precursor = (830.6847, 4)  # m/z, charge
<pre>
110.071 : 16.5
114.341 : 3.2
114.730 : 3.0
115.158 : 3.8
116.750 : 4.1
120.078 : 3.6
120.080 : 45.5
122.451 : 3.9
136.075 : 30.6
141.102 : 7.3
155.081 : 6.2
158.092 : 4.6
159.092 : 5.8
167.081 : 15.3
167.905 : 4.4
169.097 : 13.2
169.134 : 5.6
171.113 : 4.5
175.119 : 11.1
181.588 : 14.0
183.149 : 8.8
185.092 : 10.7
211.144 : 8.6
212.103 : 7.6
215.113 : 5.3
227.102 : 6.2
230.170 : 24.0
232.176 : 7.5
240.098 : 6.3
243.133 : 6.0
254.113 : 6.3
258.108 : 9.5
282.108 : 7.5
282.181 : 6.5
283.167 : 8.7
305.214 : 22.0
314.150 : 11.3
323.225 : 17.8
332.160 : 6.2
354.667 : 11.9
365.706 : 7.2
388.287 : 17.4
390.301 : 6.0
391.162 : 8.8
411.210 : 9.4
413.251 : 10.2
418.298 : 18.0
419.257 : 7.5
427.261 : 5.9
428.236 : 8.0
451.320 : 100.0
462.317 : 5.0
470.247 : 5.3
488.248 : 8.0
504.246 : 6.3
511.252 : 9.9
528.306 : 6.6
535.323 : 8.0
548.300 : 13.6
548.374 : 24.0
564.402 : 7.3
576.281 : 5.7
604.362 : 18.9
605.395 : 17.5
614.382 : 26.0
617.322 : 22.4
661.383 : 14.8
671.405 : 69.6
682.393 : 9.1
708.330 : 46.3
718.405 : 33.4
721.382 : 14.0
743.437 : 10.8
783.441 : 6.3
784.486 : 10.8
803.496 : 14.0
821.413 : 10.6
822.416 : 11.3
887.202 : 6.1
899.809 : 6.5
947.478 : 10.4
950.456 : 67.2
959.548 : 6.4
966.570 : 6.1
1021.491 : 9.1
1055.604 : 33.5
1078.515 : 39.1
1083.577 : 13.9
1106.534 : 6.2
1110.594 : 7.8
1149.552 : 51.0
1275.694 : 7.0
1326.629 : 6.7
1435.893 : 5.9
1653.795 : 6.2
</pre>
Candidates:
- (tmtpro)-NEC(cam)LEAGALFQDPSFPALPSSLGYK(tmtpro)	0.99
Modifications: a TMTpro tag on the N-terminus, carbamidomethylation on C3 and a TMTpro tag on K25
Chemical formula: C138[13C]14H233N31[15N]4O45S
Calculated mass: 3318.7092 Da
Precursor mass error: +0.2 ppm
Cleavages seen: 13 of 24
Order not shown by the fragments: L9-L18, P19-S21
Matched peaks: 451.320 (y1) | 614.382 (y2) | 671.405 (y3) | 784.486 (y4) | 1055.604 (y7) | 528.306 (y7(2+)) | 419.257 (b1) | 548.300 (b2) | 708.330 (b3) | 821.413 (b4) | 950.456 (b5) | 1021.491 (b6) | 1078.515 (b7) | 1149.552 (b8) | 427.261 (y5-18(2+)) | 141.102 (internal PA-28) | 167.081 (internal PS-18) | 169.097 (internal PA) | 171.113 (internal LG) | 183.149 (internal LP-28) | 185.092 (internal PS) | 211.144 (internal LP) | 240.098 (internal EAG-18) | 243.133 (internal LE) | 258.108 (internal EAG) | 282.181 (internal PAL) | 314.150 (internal PSF-18) | 332.160 (internal PSF) | 391.162 (internal FQD) | 504.246 (internal LFQD) | 120.080 (immonium F) | 136.075 (immonium Y) | 305.214 (tag ion)

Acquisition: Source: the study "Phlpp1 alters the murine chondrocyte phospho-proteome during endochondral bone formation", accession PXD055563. Source organism: Mus musculus. Recorded for this sample: material: chondrocytes; extract: total protein (unenriched); fraction: 07. Proteins were subjected to digestion with trypsin. Recorded on Orbitrap Fusion Lumos.